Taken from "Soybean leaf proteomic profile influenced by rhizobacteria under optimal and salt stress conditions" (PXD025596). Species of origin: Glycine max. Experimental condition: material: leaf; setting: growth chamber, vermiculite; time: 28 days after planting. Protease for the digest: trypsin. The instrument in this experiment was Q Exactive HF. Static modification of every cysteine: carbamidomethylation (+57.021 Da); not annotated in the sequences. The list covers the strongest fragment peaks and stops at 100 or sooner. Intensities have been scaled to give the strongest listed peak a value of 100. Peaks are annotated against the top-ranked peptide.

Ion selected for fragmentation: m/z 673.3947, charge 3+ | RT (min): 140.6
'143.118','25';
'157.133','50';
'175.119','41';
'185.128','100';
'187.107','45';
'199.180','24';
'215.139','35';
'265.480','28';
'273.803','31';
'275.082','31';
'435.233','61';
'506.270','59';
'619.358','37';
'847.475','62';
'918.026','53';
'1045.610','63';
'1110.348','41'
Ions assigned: 185.128 -> b2, 1045.610 -> y9, 847.475 -> y7, 435.233 -> y3, 506.270 -> y4, 157.133 -> a2, 175.119 -> y1, 619.358 -> y5
Putative peptide: LAIFETGIKVVDLLAPYR, probability 90%
Molecular formula: C96H156N22O25
Calculated mass: 2017.1612 Da
Explained intensity: 60%
Cleavages seen: 7 of 17
Neutral mass: 2017.162 Da
Residues the ladder does not order: L1-A2, I3-K9, D12-L13, P16-Y17